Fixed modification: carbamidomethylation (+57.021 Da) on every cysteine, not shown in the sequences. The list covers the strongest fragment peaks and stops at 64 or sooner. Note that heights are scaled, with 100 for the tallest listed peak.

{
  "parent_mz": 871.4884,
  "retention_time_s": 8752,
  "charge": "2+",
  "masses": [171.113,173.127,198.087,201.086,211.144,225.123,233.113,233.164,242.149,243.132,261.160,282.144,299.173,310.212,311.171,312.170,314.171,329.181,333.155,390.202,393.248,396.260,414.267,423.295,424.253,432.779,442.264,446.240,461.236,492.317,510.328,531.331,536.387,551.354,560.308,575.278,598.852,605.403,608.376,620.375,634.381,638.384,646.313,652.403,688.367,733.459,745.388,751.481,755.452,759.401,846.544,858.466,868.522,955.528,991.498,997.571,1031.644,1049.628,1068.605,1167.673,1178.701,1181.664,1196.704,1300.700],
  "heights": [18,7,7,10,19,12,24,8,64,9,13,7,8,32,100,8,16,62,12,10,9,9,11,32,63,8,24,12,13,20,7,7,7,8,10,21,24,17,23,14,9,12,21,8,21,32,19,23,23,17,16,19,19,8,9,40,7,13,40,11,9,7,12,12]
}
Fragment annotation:
233.113	y(2)
991.498	y(9)
1300.700	y(12)
242.149	b(2)
329.181	b(3)
442.264	b(4)
652.403	b(6)
751.481	b(7)
1049.628	b(10)
1196.704	b(11)
225.123	b(2)-NH3
311.171	b(3)-H2O
424.253	b(4)-H2O
634.381	b(6)-H2O
733.459	b(7)-H2O
846.544	b(8)-H2O
1178.701	b(11)-H2O
414.267	a(4)
171.113	internal IG
201.086	internal EA
211.144	internal IP
233.164	internal FL-CO
243.132	internal LE
261.160	internal FL
299.173	internal IGQ
310.212	internal PLV
314.171	internal LEA
333.155	internal GQF
390.202	internal FLE
423.295	internal IPLV
446.240	internal IGQF
461.236	internal FLEA
608.376	internal PLVIGQ
Shortlist: {"IQSIPLVIGQFLEAVD": "99%"}
Modified residues: none
Elemental formula: C81H132N18O24
Theoretical neutral mass: 1740.9662 Da
Precursor error: -2.3 ppm
Matched intensity: 62%
Bonds covered: 8 of 15
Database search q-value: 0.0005
Observed mass: 1740.962 Da
Peptide ends: one end was not made by the enzyme
Stretches of unproven order: I1-Q2, P5-L6, I8-Q10, L12-A14, V15-D16

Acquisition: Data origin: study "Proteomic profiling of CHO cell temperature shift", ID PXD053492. Taxon: Cricetulus griseus. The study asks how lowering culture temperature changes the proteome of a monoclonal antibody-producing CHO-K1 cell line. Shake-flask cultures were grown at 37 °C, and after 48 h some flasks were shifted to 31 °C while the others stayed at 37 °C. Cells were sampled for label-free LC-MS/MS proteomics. Sample conditions: strain: CHO-K1 (monoclonal antibody producing); material: cells; medium: SFM-II; treatment: temperature shift to 31 °C. Proteolysis: trypsin. Spectra from Orbitrap Eclipse, fragmentation method HCD.